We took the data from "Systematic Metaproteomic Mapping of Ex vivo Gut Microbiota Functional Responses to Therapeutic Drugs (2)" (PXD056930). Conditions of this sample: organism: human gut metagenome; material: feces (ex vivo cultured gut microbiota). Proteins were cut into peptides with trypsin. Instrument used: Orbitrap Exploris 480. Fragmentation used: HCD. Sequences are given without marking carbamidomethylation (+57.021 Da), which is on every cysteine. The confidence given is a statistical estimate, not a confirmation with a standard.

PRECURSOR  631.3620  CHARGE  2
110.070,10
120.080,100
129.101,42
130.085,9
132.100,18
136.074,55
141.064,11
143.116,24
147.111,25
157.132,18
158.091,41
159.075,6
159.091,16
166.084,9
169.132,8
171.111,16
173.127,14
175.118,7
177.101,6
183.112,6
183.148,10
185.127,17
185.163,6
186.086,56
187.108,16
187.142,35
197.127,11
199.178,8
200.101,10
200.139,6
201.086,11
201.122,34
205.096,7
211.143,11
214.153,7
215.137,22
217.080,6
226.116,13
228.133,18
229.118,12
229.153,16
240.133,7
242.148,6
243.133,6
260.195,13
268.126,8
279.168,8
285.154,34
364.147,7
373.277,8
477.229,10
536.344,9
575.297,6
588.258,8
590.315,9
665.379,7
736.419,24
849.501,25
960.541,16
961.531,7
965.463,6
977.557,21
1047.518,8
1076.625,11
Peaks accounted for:
ion	m/z
y1 +K	147.111
y2 +I	260.195
y3 +L	373.277
y4 +Y	536.344
y5 +E	665.379
y6 +A	736.419
y7 +I	849.501
y8 +Q	977.557
y9 +V	1076.625
b2 +NA	186.086
b3 +V	285.154
y1-H2O	129.101
y1-NH3	130.085
y8-NH3	960.541
b3-NH3	268.126
a2	158.091
internal-AEY	364.147
internal-IAEY	477.229
imm. Y	136.074
Proposed peptides:
- NAVQIAEYLIK: 0.50
- NAVQIAEYLLK: 0.50
Neutral mass: 1260.709 Da